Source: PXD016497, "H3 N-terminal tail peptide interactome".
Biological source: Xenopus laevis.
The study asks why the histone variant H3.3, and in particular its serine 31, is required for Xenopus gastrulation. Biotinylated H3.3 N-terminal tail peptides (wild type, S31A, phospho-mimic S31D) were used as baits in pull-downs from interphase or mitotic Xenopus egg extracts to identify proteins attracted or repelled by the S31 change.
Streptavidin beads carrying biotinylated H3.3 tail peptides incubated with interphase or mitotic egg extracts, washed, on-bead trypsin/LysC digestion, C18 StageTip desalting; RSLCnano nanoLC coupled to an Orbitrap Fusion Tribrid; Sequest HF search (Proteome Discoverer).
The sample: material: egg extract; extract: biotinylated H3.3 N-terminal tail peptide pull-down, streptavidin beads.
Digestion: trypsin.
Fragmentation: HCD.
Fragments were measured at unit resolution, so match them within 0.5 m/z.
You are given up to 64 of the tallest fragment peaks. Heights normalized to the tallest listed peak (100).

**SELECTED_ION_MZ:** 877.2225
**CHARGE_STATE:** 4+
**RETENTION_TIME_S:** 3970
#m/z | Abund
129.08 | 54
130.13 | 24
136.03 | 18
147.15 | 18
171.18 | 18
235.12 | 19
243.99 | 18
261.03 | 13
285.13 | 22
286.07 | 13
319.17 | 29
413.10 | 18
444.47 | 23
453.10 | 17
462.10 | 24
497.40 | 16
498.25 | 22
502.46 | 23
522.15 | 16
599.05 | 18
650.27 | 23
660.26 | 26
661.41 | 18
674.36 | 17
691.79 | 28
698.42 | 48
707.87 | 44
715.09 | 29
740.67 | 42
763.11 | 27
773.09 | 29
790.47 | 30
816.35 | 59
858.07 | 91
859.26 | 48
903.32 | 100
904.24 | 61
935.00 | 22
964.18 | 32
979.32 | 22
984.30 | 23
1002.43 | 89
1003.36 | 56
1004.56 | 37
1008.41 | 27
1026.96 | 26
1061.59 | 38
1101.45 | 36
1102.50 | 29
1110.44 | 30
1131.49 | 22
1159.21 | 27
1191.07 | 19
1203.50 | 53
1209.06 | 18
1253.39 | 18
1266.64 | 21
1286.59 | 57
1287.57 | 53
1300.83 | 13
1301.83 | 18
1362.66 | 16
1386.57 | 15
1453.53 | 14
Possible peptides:
* EGVVHSVNTVAEKTKEQANVVGGAVVSGVNQVATK: good
Theoretical neutral mass: 3504.8536 Da; Error: +2.1 ppm; Explained intensity: 48%; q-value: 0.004; Protein match: Gamma-synuclein (XELAEV_18034947mg, A0A974CET7); Location: 46-80; Order not fixed by the main ion series: E1-H5, S6-T9, V10-K15, E16-V20, G22-A24, G28-V29, N30-V32, A33-T34
Matched peaks: [(129.08, "y1-H2O"), (147.15, "y1"), (319.17, "y3"), (462.10, "b9^2+"), (522.15, "b5"), (660.26, "y6"), (707.87, "b20^3+"), (740.67, "b21^3+"), (790.47, "b15^2+"), (816.35, "y8"), (903.32, "y9"), (904.24, "y9 13C"), (964.18, "y20^2+"), (1002.43, "y10"), (1003.36, "y10 13C"), (1101.45, "y11"), (1102.50, "y11 13C"), (1110.44, "b21^2+"), (1203.50, "b24^2+"), (1286.59, "y14"), (1287.57, "y14 13C")]